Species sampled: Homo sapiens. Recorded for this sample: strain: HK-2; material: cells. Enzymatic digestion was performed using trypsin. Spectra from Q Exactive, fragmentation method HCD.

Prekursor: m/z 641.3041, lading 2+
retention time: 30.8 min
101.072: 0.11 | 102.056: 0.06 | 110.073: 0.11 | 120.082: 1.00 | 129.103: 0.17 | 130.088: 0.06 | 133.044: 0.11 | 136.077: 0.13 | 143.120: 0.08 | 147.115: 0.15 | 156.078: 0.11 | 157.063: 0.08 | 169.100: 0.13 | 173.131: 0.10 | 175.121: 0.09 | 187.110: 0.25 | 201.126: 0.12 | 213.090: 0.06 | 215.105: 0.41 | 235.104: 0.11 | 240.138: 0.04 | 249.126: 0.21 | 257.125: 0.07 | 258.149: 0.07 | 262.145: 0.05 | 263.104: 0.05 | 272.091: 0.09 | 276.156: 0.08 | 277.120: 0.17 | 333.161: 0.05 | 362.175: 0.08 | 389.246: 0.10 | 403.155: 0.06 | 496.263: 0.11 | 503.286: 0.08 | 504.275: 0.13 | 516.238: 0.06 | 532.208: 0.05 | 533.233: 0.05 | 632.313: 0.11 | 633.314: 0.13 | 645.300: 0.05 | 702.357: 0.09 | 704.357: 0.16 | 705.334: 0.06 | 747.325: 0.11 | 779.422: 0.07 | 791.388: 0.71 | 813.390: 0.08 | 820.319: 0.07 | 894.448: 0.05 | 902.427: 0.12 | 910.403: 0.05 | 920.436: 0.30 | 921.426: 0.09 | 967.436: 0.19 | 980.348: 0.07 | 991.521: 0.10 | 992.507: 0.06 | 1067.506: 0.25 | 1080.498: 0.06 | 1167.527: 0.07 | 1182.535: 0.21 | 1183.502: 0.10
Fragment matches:
102.06 imm(E)
120.08 imm(F)
129.10 y1-H2O+
130.09 y1-NH3+
147.12 y1+
187.11 a2+
215.11 b2+
249.13 FE-CO internal
258.15 y2-H2O+
263.10 DF internal
276.16 y2+
277.12 FE internal
362.18 b3+
389.25 y3+
403.16 SAED internal
504.28 y4+
633.31 y5+
704.36 y6+
791.39 y7+
902.43 y8-H2O+
920.44 y8+
1067.51 y9+
1182.54 y10+
Proposed peptides:
#1 VDFESAEDLEK, probability 99%
Mods: none; Error: +12.8 ppm; Matched intensity: 59%; Cleavages seen: 10 of 10; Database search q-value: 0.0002; Protein match: Nucleolin (NCL, P19338); Specificity: one end was not made by the enzyme